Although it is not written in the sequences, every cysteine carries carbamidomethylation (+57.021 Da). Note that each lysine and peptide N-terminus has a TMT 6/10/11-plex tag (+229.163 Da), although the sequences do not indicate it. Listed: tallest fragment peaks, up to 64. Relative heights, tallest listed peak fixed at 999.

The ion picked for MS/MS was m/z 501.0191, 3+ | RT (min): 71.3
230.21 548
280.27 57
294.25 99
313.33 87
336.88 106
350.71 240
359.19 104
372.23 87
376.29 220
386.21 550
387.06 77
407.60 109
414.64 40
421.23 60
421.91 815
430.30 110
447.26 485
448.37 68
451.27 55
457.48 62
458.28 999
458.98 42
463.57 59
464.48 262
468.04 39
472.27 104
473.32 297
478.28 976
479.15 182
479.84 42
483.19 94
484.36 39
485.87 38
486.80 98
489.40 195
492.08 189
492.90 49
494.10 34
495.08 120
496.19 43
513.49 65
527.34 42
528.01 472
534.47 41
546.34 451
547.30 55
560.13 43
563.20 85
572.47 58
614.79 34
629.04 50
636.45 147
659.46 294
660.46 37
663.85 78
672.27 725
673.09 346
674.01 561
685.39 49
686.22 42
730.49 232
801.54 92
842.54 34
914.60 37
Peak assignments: 359.19 y1-17, 376.29 y1, 430.30 y2-17, 447.26 y2, 448.37 y2 isotope, 495.08 parent-18(3+), 528.01 b5(2+), 563.20 b6(2+), 572.47 y6(2+)
Best hit: QKIIIAK 75%; else LAAKLGLK 5%
Observed mass: 1500.035 Da

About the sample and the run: This sample is of Homo sapiens origin. Recorded for this sample: fraction: 17. The protease used was trypsin. MS2 spectra: CID, acquired on Orbitrap Fusion Lumos. Low-resolution MS/MS; allow 0.5 m/z on fragment masses.